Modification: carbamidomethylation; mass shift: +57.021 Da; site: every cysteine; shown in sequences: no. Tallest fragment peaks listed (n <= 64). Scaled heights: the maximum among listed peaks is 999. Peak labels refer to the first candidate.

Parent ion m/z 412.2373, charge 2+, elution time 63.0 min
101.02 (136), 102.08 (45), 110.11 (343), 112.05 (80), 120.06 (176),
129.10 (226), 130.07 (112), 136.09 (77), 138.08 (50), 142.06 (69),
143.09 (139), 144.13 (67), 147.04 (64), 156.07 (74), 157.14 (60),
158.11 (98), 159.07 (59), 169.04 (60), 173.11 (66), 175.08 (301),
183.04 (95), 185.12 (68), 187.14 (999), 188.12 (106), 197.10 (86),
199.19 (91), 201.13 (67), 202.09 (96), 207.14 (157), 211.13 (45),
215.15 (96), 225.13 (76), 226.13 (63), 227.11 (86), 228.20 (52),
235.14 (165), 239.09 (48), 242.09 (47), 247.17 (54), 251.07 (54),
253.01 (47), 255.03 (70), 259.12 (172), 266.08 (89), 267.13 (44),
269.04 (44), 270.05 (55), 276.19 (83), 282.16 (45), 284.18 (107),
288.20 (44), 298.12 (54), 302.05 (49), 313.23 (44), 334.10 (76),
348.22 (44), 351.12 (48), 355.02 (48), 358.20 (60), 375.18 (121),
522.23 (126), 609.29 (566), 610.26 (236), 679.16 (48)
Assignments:
175.08: y1+ +R
276.19: y2+ +T
375.18: y3+ +V
522.23: y4+ +F
609.29: y5+ +S
215.15: b2+ +TL
302.05: b3+ +S
158.11: y1-NH3+
259.12: y2-NH3+
358.20: y3-NH3+
197.10: b2-H2O+
284.18: b3-H2O+
187.14: a2+
120.06: immonium F
610.26: y5+ isotope
Best hit: TLSFVTR
Confidence: secure
Modified residues: none
Monoisotopic mass: 822.4600 Da
Precursor mass error: +0.1 ppm
Intensity explained: 46%
Protein match: Protein nucleotidyltransferase SelO (selO, P77649)
Location: 2-8
Taxon: Escherichia coli
Neutral mass: 822.460 Da
Order not fixed by the main ion series: T1-L2

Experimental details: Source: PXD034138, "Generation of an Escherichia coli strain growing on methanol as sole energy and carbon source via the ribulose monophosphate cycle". Biological source: Escherichia coli. The study compares the proteome of an ancestral methanol-dependent Escherichia coli strain (BW25113 ΔfrmA ΔtpiA expressing mdh, hps and phi) grown on methanol plus pyruvate with that of an evolved synthetic methylotroph grown on methanol alone. Five biological replicate cultures per strain were harvested at mid-exponential phase and analysed by label-free proteomics. Sample conditions: material: cells. Protease for the digest: trypsin. The peptides were measured on Orbitrap Fusion Lumos. Fragment m/z values are accurate only to about 0.5.